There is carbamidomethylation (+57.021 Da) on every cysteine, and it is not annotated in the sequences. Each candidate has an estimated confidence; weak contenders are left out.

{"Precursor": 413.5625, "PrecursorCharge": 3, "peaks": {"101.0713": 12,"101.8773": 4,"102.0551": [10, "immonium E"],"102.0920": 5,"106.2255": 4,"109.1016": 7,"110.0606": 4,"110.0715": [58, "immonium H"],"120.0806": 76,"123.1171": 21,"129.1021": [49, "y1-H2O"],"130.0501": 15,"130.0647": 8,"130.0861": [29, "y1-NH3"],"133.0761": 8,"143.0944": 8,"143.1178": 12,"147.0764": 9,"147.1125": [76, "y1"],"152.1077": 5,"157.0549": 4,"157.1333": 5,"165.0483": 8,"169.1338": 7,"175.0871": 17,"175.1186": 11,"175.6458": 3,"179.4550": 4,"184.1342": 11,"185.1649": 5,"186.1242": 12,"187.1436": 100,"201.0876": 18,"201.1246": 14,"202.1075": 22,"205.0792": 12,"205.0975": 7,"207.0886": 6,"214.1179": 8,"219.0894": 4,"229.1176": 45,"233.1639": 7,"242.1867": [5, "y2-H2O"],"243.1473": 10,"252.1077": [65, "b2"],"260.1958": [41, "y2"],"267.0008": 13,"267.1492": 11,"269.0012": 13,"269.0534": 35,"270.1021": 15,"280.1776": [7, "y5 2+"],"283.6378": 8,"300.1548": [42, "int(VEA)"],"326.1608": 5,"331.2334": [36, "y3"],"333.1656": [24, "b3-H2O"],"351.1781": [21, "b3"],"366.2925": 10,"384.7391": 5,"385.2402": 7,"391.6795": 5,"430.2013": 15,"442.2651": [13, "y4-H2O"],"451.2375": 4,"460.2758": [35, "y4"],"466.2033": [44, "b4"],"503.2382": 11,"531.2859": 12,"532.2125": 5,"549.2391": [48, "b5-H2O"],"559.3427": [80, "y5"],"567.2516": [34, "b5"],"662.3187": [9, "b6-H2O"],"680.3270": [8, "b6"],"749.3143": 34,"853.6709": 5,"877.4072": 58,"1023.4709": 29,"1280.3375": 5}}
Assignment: HNVN(deam)TIVEALK [very strong]
PTMs: deamidation on N4 | Molecular formula: C54H91N15O18 | Error: -0.8 ppm | Explained intensity: 47% | Bonds covered: 9 of 10 | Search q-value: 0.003

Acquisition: Proteins were proteolysed with trypsin. Run on Q Exactive. Fragments with a clear isotope pattern were recalculated as singly charged ions.